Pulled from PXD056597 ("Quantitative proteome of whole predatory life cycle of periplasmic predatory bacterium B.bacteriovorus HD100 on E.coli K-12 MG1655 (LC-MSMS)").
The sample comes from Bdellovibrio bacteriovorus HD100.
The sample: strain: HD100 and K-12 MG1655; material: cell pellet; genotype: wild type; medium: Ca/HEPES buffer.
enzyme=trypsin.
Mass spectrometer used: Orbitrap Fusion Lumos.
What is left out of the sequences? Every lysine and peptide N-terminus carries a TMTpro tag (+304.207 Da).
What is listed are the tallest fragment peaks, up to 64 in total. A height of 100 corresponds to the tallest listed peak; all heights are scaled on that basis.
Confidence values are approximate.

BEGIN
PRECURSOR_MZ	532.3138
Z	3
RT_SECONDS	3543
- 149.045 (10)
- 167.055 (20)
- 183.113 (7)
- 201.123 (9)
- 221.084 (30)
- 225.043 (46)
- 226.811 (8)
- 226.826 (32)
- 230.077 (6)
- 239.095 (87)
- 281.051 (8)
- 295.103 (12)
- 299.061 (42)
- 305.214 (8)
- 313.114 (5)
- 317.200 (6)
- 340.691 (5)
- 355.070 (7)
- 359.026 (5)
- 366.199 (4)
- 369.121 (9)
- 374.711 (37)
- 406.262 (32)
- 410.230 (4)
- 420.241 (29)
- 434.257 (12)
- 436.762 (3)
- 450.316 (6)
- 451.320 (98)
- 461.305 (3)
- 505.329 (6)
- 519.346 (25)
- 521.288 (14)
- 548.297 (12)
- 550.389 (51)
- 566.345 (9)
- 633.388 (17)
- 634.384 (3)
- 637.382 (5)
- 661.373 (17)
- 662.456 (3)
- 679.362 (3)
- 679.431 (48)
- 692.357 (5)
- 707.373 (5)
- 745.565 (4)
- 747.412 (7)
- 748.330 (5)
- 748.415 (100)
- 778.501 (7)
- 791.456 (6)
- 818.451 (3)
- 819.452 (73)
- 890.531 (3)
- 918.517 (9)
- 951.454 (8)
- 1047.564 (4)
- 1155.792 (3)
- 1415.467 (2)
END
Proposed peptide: ENTVADLPK - very likely, 95%
Modified residues: only the fixed ones
Formula: C58[13C]14H121N13[15N]4O22
Theoretical neutral mass: 1593.9223 Da
Precursor mass error: -1.7 ppm
Share of listed intensity explained: 33%
Protein: Capsular polysaccharide synthesis enzyme Cap5F (capF, Q6MME1)
Taxon: Bdellovibrio bacteriovorus
Labelled peaks:
| m/z | ion |
|---|---|
| 451.320 | y(1) |
| 434.257 | b(1) |
| 548.297 | b(2) |
| 748.415 | b(4) |
| 819.452 | b(5) |
| 1047.564 | b(7) |
| 406.262 | a(1) |
| 791.456 | a(5) |
| 305.214 | whole tag |
Another precursor seems to contribute: TLNDAVEVK (3+), giving b(2) 519.346, y(2) 550.389, b(3) 633.388, y(3) 679.431, y(4) 778.501, b(6) 918.517